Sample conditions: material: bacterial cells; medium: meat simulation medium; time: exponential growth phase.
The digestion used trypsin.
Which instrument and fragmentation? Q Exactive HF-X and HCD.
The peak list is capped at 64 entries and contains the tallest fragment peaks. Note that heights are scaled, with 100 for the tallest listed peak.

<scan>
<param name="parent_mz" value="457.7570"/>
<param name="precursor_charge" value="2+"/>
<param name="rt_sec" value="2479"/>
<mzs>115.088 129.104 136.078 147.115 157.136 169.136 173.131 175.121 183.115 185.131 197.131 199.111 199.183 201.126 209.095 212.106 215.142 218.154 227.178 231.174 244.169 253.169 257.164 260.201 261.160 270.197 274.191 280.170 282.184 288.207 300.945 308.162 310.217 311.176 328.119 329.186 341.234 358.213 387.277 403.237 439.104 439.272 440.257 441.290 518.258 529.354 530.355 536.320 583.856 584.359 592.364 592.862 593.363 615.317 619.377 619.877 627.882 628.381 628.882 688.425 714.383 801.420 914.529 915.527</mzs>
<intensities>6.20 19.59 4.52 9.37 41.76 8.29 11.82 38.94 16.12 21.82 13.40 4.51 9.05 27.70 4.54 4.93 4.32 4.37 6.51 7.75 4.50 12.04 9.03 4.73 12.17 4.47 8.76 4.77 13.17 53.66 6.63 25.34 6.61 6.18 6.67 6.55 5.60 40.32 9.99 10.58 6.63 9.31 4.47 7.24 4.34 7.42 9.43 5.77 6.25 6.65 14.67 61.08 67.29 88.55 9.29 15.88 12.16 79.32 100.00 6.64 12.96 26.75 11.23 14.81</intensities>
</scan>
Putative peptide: ISVPDDIR, probability 99%
Mods: none | Molecular formula: C39H67N11O14 | Calculated monoisotopic mass: 913.4869 Da | Precursor error: +13.7 ppm | Source protein: Redox-sensing transcriptional repressor Rex (rex, A0AAW9JT97) | Protein positions: 181-188 | Organism: Carnobacterium maltaromaticum
Peaks accounted for: a2 at 173.131; y1 at 175.121; b2-H2O at 183.115; b2 at 201.126; y2-H2O at 270.197; b3-H2O at 282.184; y2 at 288.207; y5^2 at 308.162; internal PDD at 328.119; y3 at 403.237; y4 at 518.258; y5 at 615.317; y6 at 714.383; y7 at 801.420